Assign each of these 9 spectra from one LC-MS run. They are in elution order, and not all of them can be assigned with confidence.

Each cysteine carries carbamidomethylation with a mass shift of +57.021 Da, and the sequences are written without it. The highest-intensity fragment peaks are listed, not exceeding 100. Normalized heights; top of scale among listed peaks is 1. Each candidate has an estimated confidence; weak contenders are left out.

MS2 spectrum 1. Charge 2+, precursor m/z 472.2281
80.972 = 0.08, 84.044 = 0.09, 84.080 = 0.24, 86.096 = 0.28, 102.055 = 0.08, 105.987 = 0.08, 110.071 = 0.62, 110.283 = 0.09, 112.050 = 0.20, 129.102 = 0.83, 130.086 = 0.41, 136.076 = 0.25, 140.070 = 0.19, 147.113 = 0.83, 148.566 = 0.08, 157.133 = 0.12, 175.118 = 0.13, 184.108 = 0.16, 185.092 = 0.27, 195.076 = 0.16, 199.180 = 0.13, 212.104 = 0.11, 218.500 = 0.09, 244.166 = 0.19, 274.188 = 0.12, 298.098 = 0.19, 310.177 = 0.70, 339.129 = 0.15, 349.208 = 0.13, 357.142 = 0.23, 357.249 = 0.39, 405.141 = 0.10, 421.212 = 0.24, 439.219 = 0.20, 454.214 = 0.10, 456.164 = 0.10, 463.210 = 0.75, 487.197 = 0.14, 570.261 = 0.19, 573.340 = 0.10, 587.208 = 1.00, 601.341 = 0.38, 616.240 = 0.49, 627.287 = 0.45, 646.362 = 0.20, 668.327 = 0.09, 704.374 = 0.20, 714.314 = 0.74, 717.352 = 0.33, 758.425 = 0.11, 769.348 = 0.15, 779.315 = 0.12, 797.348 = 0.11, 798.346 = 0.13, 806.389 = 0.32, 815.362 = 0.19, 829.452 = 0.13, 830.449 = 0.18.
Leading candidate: HCTGMPIK, good, 95%
Matched peaks: imm(K-NH3) (84.080) | imm(L/I) (86.096) | imm(H) (110.071) | y1-H2O (129.102) | y1-NH3 (130.086) | y1 (147.113) | b2 (298.098) | y3 (357.249) | b4 (456.164) | b5 (587.208) | y6 (646.362) | a7 (769.348) | b7 (797.348) | y7 (806.389)

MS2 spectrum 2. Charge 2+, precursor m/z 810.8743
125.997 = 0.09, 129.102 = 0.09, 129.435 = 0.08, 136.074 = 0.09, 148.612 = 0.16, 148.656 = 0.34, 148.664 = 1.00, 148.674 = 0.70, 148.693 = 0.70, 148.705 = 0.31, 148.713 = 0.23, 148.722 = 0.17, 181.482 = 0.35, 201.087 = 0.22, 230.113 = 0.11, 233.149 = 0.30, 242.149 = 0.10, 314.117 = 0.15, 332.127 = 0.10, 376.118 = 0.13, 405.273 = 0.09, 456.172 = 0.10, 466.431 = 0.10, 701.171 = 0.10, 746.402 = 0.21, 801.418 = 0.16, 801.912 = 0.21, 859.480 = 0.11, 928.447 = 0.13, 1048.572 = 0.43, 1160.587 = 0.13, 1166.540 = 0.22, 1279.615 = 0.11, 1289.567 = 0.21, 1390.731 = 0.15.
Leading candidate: EAMEDGEIDGNKVTL, good, 90%
Matched peaks: b2 (201.087) | y2 (233.149) | b3-H2O (314.117) | b3 (332.127) | y7 (746.402) | y8 (859.480) | y11 (1160.587)

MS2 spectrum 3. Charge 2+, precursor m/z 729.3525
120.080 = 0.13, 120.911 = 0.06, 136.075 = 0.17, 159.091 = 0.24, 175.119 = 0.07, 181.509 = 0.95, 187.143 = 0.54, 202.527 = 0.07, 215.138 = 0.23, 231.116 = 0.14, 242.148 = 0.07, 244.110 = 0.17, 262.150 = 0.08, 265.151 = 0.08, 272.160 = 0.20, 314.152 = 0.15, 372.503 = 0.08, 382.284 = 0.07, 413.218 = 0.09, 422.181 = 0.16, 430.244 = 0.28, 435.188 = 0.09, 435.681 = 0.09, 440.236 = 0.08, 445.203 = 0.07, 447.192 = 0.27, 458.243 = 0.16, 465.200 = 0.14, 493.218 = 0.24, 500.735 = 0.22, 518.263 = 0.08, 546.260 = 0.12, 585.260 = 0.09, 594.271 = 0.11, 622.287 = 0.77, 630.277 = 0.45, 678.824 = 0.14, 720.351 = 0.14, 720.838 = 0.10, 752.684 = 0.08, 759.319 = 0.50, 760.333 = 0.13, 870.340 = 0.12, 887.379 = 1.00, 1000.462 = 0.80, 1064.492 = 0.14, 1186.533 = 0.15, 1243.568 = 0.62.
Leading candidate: TLGWLQEHACSR, firm, 99%
Matched peaks: imm(W) (159.091) | y1 (175.119) | a2 (187.143) | b2 (215.138) | internal-LQ (242.148) | internal-GW (244.110) | y2 (262.150) | b3 (272.160) | y3 (422.181) | a4 (430.244) | y7-H2O 2+ (435.188) | y7-NH3 2+ (435.681) | b4 (458.243) | y4 (493.218) | y8 2+ (500.735) | y9-NH3 2+ (585.260) | y10 2+ (622.287) | y5 (630.277) | y11 2+ (678.824) | precursor-H2O 2+ (720.351) | precursor-NH3 2+ (720.838) | y6 (759.319) | y7 (887.379) | y8 (1000.462) | y9 (1186.533) | y10 (1243.568)

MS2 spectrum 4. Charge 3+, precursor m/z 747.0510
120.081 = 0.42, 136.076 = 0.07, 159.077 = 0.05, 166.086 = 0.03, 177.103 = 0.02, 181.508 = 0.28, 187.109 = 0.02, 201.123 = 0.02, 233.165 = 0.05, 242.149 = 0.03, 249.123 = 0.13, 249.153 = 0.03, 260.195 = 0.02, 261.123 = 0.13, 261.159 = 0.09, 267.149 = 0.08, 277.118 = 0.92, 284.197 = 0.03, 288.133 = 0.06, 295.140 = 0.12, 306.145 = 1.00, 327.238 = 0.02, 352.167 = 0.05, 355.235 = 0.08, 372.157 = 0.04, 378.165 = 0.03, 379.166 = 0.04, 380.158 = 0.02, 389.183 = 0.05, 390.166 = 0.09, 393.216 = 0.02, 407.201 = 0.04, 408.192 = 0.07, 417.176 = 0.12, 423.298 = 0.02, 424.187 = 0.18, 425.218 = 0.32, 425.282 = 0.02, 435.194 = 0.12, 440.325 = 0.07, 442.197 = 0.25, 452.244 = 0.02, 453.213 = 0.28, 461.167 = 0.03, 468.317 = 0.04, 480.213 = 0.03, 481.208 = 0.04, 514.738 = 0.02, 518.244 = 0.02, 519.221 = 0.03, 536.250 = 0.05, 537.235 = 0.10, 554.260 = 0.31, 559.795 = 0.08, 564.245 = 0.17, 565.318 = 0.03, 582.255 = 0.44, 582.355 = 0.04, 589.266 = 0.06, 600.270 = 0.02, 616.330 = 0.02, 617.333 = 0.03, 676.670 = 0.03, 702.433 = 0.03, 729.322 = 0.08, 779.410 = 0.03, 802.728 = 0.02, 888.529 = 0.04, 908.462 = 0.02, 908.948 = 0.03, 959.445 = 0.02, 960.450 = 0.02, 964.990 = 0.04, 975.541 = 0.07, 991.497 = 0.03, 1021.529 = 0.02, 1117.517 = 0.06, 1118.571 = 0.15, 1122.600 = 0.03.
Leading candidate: YIRPEGQDSAFSWTDLLLK, fair, 70%
Matched peaks: imm(F) (120.081) | imm(Y) (136.076) | a2 (249.153) | y2 (260.195) | b9-H2O 2+ (514.738) | y6 (702.433) | b8 (959.445) | b8 isotope (960.450) | y8 (975.541) | b10 (1117.517) | y9 (1122.600)

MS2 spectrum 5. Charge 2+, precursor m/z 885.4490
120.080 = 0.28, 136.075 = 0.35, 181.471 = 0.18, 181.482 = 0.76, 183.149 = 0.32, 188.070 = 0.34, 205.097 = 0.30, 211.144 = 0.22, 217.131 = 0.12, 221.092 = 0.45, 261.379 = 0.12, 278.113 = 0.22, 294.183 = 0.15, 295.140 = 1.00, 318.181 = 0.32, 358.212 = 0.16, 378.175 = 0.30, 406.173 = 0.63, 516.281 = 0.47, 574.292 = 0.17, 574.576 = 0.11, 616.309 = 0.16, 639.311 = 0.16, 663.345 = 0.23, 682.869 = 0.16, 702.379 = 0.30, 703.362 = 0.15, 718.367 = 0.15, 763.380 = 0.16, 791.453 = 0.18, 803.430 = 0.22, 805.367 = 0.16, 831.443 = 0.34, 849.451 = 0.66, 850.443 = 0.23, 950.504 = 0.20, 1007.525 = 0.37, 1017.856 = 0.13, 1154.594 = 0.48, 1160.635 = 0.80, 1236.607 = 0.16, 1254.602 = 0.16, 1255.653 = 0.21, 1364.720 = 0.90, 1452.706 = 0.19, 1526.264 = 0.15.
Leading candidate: YGGQPLFSEKFPTLW, firm, 99%
Matched peaks: imm(F) (120.080) | imm(Y) (136.075) | internal-PL-CO (183.149) | y1 (205.097) | internal-PL (211.144) | b2 (221.092) | b3 (278.113) | y2 (318.181) | internal-PLF (358.212) | a4 (378.175) | b4 (406.173) | y4 (516.281) | b6 (616.309) | y5 (663.345) | y11 2+ (682.869) | internal-PLFSEK (702.379) | b7 (763.380) | y6 (791.453) | y8 (1007.525) | y9 (1154.594) | b11-H2O (1236.607) | b11 (1254.602) | y11 (1364.720) | b13 (1452.706)

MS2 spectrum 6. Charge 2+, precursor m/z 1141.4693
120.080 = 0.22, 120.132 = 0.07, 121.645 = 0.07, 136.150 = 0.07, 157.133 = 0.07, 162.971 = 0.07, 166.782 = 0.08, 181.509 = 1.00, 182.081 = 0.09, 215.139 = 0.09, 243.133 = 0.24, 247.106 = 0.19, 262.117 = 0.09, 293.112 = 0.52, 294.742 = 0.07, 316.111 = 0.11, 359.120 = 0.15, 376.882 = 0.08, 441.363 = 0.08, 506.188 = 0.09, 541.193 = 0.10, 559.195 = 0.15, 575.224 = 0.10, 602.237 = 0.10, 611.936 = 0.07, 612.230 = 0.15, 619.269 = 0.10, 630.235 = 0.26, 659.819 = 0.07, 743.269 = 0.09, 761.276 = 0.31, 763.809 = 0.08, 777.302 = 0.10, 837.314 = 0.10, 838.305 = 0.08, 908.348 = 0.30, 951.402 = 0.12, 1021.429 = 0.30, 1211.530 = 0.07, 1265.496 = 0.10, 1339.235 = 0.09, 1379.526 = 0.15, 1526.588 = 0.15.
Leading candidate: AAGDDEAMFIDENFCTALEY, good, 90%
Matched peaks: imm(F) (120.080) | y1 (182.081) | internal-LE-CO (215.139) | internal-LE (243.133) | internal-NF (262.117) | y2-H2O (293.112) | internal-DEA (316.111) | internal-DEN (359.120) | internal-DENF (506.188) | b6-H2O (541.193) | b6 (559.195) | a7 (602.237) | b7-H2O (612.230) | b7 (630.235) | b8-H2O (743.269) | b8 (761.276) | b9 (908.348) | b10 (1021.429) | b12 (1265.496) | b13 (1379.526) | b14 (1526.588)

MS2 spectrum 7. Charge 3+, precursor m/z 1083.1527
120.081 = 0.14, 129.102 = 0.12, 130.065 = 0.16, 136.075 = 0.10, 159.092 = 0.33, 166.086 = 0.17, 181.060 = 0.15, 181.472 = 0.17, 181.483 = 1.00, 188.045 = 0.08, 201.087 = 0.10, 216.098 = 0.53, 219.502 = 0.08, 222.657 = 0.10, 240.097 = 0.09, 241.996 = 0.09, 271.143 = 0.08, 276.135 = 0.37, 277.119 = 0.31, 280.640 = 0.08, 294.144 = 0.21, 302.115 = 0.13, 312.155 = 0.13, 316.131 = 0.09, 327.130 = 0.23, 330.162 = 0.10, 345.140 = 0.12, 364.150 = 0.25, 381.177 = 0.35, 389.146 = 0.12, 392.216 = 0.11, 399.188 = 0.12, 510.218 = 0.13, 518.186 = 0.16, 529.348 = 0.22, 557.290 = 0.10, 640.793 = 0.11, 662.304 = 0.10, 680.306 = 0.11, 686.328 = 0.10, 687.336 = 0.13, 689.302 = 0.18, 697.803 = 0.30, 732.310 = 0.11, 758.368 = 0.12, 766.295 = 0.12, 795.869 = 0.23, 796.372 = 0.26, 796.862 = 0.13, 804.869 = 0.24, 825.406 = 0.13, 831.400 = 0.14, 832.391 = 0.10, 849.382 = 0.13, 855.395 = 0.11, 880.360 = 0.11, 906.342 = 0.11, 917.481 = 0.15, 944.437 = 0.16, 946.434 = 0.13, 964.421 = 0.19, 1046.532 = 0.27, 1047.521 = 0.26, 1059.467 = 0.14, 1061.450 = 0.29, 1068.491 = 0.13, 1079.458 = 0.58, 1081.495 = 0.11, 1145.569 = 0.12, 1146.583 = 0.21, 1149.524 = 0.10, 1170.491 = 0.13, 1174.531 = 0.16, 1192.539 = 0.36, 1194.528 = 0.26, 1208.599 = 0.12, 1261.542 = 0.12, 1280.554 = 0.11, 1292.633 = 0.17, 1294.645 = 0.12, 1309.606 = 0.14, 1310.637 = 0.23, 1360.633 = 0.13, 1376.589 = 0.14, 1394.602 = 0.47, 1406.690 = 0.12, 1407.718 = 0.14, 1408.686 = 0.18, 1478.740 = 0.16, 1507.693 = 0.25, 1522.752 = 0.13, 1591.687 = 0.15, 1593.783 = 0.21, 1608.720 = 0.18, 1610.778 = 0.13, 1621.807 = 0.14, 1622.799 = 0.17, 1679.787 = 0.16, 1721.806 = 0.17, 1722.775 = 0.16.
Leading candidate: EALKDEYDDLSDLTAAQQETLSDWESQF, firm, 99%
Matched peaks: imm(F) (120.081) | imm(Y) (136.075) | imm(W) (159.092) | y1 (166.086) | b2 (201.087) | internal-SQ (216.098) | y2-H2O (276.135) | y2-NH3 (277.119) | y2 (294.144) | internal-DW (302.115) | internal-WE (316.131) | internal-ESQ-H2O (327.130) | internal-ESQ (345.140) | y3-NH3 (364.150) | y3 (381.177) | internal-SDW (389.146) | y4 (510.218) | internal-SDWE (518.186) | b5 (557.290) | b6 (686.328) | b12-NH3 2+ (689.302) | b12 2+ (697.803) | b14-H2O 2+ (795.869) | b14-H2O 2+ isotope (796.372) | b14 2+ (804.869) | b7-H2O (831.400) | b7 (849.382) | y7-H2O (880.360) | b8 (964.421) | b19-H2O 2+ (1059.467) | b9-H2O (1061.450) | b19 2+ (1068.491) | b9 (1079.458) | b10-H2O (1174.531) | b10 (1192.539) | b11-H2O (1261.542) | b24-H2O 2+ (1360.633) | b12-H2O (1376.589) | b12 (1394.602) | b13 (1507.693) | b14-NH3 (1591.687) | b14 (1608.720) | b15 (1679.787) | y15-H2O (1722.775)

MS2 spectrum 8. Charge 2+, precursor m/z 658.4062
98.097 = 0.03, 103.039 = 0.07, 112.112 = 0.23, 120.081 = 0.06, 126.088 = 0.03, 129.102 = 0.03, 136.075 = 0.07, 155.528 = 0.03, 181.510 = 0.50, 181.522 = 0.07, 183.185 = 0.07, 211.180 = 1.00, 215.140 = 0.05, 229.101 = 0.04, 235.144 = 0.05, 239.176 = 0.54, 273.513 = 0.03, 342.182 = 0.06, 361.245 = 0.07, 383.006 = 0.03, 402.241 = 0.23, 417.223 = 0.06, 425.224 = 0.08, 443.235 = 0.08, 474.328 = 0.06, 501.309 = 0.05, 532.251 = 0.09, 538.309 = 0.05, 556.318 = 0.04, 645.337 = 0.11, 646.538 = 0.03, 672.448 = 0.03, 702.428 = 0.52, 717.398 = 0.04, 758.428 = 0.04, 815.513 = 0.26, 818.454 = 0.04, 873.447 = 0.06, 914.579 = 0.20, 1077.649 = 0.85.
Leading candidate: [Delta:H(2)C(2)]-VIYVLPMLTIK, fair, 80%
Matched peaks: a1 (98.097) | y1-H2O (129.102) | imm(Y) (136.075) | a2 (211.180) | internal-LT (215.140) | internal-PM (229.101) | b2 (239.176) | y3 (361.245) | b3 (402.241) | internal-PMLT (443.235) | y4 (474.328) | b4 (501.309) | internal-PMLTI (556.318) | y6 (702.428) | y7 (815.513) | y8 (914.579) | y9 (1077.649)

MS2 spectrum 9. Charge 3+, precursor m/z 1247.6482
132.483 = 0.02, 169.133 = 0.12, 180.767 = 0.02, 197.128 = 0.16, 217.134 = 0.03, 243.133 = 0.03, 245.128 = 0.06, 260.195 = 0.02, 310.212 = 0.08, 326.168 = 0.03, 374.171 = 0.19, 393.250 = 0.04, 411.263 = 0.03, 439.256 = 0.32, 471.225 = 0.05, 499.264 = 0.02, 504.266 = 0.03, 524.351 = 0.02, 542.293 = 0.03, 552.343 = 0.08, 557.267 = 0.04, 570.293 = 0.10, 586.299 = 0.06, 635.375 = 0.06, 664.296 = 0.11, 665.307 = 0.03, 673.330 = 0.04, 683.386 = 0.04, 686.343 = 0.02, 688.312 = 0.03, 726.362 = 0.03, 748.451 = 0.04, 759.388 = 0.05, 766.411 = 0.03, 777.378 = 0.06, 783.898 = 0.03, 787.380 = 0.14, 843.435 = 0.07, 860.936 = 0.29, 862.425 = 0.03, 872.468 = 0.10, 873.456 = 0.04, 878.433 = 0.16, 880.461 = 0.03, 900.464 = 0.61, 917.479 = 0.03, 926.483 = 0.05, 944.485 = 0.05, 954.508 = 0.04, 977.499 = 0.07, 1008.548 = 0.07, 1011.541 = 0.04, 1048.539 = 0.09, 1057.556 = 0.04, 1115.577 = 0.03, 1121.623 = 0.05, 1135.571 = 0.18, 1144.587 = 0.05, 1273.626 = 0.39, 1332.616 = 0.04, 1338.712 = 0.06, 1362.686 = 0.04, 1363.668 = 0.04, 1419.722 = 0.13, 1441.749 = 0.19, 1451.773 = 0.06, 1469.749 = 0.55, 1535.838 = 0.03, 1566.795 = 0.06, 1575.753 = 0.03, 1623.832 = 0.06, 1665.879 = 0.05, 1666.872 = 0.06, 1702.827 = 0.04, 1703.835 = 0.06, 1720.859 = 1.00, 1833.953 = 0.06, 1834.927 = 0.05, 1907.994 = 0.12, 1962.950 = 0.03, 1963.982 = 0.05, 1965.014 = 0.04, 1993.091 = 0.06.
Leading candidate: GIRDDMVLPFEPVPVIEIPGFGNLSAVTICDELK, firm, 99%
Matched peaks: internal-PV-CO (169.133) | internal-PV (197.128) | internal-PF-CO (217.134) | internal-IE (243.133) | internal-PF (245.128) | y2 (260.195) | internal-VLP (310.212) | internal-PFE (374.171) | internal-PVPV (393.250) | internal-PVIE (439.256) | internal-PFEP (471.225) | b9 2+ (499.264) | y4 (504.266) | internal-PVIEI (552.343) | b5 (557.267) | internal-PFEPV (570.293) | internal-PGFGNL (586.299) | internal-PVPVIE (635.375) | y5 (664.296) | y12-NH3 2+ (673.330) | b6 (688.312) | b13-H2O 2+ (726.362) | a7 (759.388) | y6 (777.378) | b14 2+ (783.898) | b7 (787.380) | y16 2+ (860.936) | a8 (872.468) | y7 (878.433) | b8 (900.464) | y17 2+ (917.479) | b17 2+ (954.508) | y8 (977.499) | y9 (1048.539) | y10 (1135.571) | b10 (1144.587) | b11 (1273.626) | b25-NH3 2+ (1338.712) | y12 (1362.686) | y13 (1419.722) | a13 (1441.749) | b13 (1469.749) | b14 (1566.795) | y15 (1623.832) | b15 (1665.879) | b15 isotope (1666.872) | y16-H2O (1702.827) | y16-NH3 (1703.835) | y16 (1720.859) | y17 (1833.953) | b17 (1907.994)

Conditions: Organism of origin: Homo sapiens. The study asks which post-translational modifications leucyl-tRNA synthetase (LARS) acquires when cells are stimulated with amino acids, linked to its lysosomal, mTORC1-activating role. FLAG-tagged LARS expressed in HEK293T cells was affinity-purified after 24 h amino acid starvation or after 1 h amino acid restimulation, and the LARS gel band was analysed for phosphorylation. Sample details: strain: HEK293T; material: cells; genotype: overexpression of FLAG-tagged LARS; extract: anti-FLAG affinity purification, in-gel digest of LARS band. The proteins had been digested by trypsin. The instrument used was Orbitrap Eclipse.